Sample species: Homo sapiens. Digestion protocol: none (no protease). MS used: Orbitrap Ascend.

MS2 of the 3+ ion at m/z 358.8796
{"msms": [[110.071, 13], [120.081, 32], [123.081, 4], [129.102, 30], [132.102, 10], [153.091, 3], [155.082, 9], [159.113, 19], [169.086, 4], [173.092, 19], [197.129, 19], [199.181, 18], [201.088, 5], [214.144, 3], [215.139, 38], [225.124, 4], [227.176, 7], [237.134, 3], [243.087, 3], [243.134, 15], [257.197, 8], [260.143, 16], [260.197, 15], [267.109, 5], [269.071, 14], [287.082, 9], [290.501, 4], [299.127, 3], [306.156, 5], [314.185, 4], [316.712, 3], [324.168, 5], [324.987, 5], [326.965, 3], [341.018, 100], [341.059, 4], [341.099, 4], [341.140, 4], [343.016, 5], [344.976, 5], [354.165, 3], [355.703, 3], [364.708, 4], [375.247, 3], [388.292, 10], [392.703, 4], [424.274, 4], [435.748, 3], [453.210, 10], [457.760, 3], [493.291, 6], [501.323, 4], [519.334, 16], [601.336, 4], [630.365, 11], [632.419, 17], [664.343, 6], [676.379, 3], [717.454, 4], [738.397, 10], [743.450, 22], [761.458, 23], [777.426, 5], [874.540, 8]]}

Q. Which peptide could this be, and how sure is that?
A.
1) AEIEIMKKL (near certain, 99%)

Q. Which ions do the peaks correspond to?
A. 132.102 (y1) | 173.092 (a2) | 201.088 (b2) | 260.197 (y2) | 316.712 (y5^2) | 388.292 (y3) | 493.291 (y8-H2O^2) | 501.323 (y4-H2O) | 519.334 (y4) | 632.419 (y5) | 743.450 (y6-H2O) | 761.458 (y6) | 874.540 (y7)

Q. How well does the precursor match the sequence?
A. A theoretical m/z of 358.8791 puts the error at +1.4 ppm.

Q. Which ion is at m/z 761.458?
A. Peak m/z 761.458 -> y6: the last 6 residues (EIMKKL), charge 1+.

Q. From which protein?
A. Insulin-like growth factor 2 mRNA-binding protein 2 (IGF2BP2, Q9Y6M1), residues 337 to 345.